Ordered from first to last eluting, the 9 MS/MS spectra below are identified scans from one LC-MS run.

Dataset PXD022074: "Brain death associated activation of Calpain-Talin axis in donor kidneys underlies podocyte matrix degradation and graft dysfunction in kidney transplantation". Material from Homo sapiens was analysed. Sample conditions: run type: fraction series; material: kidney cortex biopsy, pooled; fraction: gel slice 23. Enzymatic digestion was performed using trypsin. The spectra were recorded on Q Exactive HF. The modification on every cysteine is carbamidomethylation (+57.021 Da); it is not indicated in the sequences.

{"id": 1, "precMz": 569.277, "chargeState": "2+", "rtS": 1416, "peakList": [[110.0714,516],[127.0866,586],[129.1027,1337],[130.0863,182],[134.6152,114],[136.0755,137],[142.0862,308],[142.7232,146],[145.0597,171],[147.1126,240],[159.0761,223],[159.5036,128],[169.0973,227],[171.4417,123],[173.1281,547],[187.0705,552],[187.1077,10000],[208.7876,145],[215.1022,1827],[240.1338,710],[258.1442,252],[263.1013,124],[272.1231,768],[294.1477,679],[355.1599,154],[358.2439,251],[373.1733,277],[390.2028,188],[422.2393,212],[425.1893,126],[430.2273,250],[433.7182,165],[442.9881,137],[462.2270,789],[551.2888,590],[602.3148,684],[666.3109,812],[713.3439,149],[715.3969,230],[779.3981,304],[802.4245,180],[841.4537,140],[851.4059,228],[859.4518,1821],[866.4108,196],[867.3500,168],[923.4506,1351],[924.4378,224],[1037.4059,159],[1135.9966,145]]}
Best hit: DVGSLDEKM[+15.9949]K
Est. probability: 99%
Alternatives: -
PTMs: oxidation on M9; Theoretical neutral mass: 1136.5383 Da; Cleavages seen: 8 of 9; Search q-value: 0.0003
Explained peaks: y1-H2O 129.10, y1-NH3 130.09, internal-GS 145.06, y1 147.11, a2 187.11, b2 215.10, internal-EK-H2O 240.13, internal-EK 258.14, b3 272.12, y2 294.15, internal-DEK-H2O 355.16, y3-CH4SO 358.24, internal-DEK 373.17, y6^2 390.20, y3 422.24, y8-CH4SO^2 430.23, y7^2 433.72, y8^2 462.23, y4 551.29, y5-CH4SO 602.31, y5 666.31, y6-CH4SO 715.40, y6 779.40, y7-CH4SO 802.42, y8-CH4SO 859.45, y8 923.45

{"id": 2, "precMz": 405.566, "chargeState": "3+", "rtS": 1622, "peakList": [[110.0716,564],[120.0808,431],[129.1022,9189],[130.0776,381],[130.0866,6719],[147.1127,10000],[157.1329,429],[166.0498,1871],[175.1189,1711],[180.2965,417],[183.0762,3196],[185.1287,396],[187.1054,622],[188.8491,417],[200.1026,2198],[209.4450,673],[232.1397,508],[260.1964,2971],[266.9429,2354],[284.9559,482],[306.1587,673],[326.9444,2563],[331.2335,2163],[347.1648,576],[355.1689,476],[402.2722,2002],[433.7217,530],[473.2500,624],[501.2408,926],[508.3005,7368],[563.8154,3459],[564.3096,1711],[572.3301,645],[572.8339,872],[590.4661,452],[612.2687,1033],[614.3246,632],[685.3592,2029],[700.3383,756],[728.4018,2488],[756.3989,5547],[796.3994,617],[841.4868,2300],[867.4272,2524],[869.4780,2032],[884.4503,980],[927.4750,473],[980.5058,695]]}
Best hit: AQSREQLAALK
Est. probability: 99%
Alternatives: -
PTMs: none; Theoretical neutral mass: 1213.6779 Da; Cleavages seen: 7 of 10; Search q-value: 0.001
Explained peaks: y1-H2O 129.10, y1-NH3 130.09, y1 147.11, internal-LA-CO 157.13, b2-NH3 183.08, internal-LA 185.13, b2 200.10, y2 260.20, y3 331.23, y4 402.27, b8-H2O^2 433.72, internal-QSRE 501.24, y9^2 508.30, y10-NH3^2 563.82, y10^2 572.33, y10^2 M+1 572.83, b6 700.34, b7-NH3 796.40, b8-NH3 867.43, b8 884.45

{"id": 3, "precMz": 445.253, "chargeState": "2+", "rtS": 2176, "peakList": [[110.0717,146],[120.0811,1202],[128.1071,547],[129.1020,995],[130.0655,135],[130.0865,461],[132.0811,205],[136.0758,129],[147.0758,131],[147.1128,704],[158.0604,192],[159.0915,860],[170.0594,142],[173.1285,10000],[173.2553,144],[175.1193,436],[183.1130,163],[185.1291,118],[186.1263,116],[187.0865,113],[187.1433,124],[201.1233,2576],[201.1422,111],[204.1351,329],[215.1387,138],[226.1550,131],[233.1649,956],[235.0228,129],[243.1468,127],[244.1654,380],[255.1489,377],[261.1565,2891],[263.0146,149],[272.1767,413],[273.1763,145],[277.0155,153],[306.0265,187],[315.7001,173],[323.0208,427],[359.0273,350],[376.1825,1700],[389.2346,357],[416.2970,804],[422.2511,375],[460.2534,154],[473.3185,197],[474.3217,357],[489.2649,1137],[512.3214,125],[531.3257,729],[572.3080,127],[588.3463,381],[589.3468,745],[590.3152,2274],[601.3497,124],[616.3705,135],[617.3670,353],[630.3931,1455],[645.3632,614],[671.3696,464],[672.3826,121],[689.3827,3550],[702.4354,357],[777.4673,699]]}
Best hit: SIVTLDGGK
Est. probability: 99%
Alternatives: -
PTMs: none; Theoretical neutral mass: 888.4916 Da; Cleavages seen: 7 of 8; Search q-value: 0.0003
Explained peaks: y1-H2O 129.10, y1-NH3 130.09, y1 147.11, a2 173.13, b2-H2O 183.11, internal-TL-CO 187.14, b2 201.12, y2 204.14, internal-TL 215.14, y3-H2O 243.15, y3 261.16, y4 376.18, y5 489.26, y6-H2O 572.31, y6 590.32, y7-H2O 671.37, y7 689.38

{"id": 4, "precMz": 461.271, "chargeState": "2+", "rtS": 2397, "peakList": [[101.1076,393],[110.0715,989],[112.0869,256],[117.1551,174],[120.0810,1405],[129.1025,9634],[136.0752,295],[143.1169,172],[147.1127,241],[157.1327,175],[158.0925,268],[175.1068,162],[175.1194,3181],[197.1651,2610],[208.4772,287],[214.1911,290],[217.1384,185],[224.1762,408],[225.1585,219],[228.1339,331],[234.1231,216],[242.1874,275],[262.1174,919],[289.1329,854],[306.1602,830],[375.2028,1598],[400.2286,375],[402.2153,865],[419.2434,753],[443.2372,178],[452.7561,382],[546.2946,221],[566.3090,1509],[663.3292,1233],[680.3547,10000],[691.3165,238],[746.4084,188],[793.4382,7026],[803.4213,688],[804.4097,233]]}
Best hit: KINFLMR
Est. probability: 99%
Alternatives: -
PTMs: none; Theoretical neutral mass: 920.5266 Da; Cleavages seen: 6 of 6; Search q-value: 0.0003
Explained peaks: a1 101.11, imm(R-NH3) 112.09, imm(F) 120.08, y1-NH3 158.09, y1 175.12, a2 214.19, b2-H2O 224.18, b2-NH3 225.16, internal-IN 228.13, internal-NF-CO 234.12, b2 242.19, internal-NF 262.12, y2-NH3 289.13, y2 306.16, internal-INF 375.20, y3-NH3 402.22, y3 419.24, prec-NH3^2 452.76, y4 566.31, y5-NH3 663.33, y5 680.35, y6 793.44

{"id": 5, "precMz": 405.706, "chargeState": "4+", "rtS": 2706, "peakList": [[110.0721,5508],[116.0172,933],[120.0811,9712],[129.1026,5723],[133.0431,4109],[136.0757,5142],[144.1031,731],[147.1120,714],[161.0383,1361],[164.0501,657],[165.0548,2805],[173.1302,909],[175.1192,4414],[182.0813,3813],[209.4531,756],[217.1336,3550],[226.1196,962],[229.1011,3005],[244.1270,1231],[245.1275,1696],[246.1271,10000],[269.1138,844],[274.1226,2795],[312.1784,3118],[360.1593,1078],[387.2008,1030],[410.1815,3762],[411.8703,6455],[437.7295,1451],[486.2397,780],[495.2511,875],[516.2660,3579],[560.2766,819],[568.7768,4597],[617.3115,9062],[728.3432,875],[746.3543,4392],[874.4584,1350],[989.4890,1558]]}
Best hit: CILPFDKETGFHR
Est. probability: 99%
Alternatives: -
PTMs: only the fixed ones; Theoretical neutral mass: 1618.7926 Da; Cleavages seen: 10 of 12; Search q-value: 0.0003
Explained peaks: imm(H) 110.07, imm(F) 120.08, a1 133.04, y1 175.12, internal-PF-CO 217.13, internal-PF 245.13, a2 246.13, b2 274.12, y2 312.18, b3 387.20, y10^3 411.87, b7^2 437.73, y8-H2O^2 486.24, y8^2 495.25, y4 516.27, y9^2 568.78, y5 617.31, b6-H2O 728.34, b6 746.35, b7 874.46, y8 989.49

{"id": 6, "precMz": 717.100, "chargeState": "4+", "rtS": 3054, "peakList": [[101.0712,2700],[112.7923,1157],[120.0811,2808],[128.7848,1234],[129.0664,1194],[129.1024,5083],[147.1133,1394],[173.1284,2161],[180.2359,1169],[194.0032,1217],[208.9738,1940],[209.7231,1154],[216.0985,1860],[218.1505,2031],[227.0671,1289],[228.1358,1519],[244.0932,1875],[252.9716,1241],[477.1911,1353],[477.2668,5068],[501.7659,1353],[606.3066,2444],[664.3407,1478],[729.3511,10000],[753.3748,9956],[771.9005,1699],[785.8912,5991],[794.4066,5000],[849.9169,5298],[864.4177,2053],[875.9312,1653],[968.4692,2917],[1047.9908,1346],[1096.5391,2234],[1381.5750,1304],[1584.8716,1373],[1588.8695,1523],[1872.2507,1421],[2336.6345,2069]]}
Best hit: DQKLSELDDRADALQAGASQFETSAAK
Est. probability: 90%
Alternatives: -
PTMs: none; Theoretical neutral mass: 2864.3788 Da; Cleavages seen: 11 of 26; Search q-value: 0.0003
Explained peaks: imm(Q) 101.07, imm(F) 120.08, internal-AG 129.07, y1-H2O 129.10, y1 147.11, a2 216.10, y2 218.15, b2-NH3 227.07, b2 244.09, y5 477.27, y6 606.31, b13^2 729.35, y7 753.37, b14^2 785.89, b15^2 849.92, y8-NH3 864.42, y9 968.47, y11 1096.54

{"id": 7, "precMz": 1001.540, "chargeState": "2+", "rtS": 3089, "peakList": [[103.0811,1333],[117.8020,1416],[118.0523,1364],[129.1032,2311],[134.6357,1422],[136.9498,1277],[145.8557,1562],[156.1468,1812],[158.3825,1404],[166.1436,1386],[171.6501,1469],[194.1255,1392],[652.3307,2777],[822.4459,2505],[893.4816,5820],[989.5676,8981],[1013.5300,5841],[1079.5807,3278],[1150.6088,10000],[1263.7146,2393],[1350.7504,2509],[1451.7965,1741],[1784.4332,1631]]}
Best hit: KAYSTTSIASVAGLTAAAYR
Est. probability: 90%
Alternatives: -
PTMs: none; Theoretical neutral mass: 2001.0531 Da; Cleavages seen: 8 of 19; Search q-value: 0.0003
Explained peaks: b6 652.33, y8 822.45, y9 893.48, y11 1079.58, y12 1150.61, y13 1263.71, b14 1350.75, b15 1451.80

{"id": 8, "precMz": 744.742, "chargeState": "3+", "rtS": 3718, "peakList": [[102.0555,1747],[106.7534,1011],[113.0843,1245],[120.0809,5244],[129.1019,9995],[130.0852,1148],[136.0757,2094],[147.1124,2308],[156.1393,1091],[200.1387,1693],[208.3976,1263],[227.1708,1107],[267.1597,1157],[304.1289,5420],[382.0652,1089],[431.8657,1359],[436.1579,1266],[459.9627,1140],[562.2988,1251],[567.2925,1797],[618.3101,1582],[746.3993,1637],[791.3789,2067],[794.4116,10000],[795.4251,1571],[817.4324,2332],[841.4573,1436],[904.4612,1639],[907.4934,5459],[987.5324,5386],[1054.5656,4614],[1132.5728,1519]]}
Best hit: KNICQFLVEIGLAKDDQLK
Est. probability: 90%
Alternatives: -
PTMs: only the fixed ones; Theoretical neutral mass: 2231.1984 Da; Cleavages seen: 8 of 18; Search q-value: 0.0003
Explained peaks: imm(E) 102.06, imm(F) 120.08, y1-H2O 129.10, y1-NH3 130.09, y1 147.11, internal-CQF 436.16, y5 618.31, y6 746.40, b6 791.38, y7 817.43, b7 904.46, y9 987.53, b9 1132.57

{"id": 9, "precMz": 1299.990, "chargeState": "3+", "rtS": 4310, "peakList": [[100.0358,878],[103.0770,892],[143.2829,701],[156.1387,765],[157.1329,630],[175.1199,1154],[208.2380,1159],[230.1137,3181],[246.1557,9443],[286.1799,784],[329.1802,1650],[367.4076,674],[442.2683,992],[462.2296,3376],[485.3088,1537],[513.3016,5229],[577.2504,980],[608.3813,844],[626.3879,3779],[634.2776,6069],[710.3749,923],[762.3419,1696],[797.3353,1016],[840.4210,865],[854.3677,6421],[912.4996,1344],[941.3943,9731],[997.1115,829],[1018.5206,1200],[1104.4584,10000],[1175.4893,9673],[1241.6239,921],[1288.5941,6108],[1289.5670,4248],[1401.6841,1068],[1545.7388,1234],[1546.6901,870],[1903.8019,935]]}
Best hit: ALTQVLSQANTGGVQSTLLLNNEGSLLAYSGYGDTDAR
Est. probability: 90%
Alternatives: -
PTMs: none; Theoretical neutral mass: 3896.9392 Da; Cleavages seen: 18 of 37; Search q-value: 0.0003
Explained peaks: a2 157.13, y1 175.12, internal-TQ 230.11, y2 246.16, b3 286.18, internal-TQV 329.18, internal-LTQV 442.27, y4 462.23, a5 485.31, b5 513.30, y5 577.25, b6-H2O 608.38, b6 626.39, y6 634.28, y7 797.34, y8 854.37, b9 912.50, y9 941.39, y10 1104.46, y11 1175.49, b13 1241.62, y12 1288.59, y13 1401.68, y15 1545.74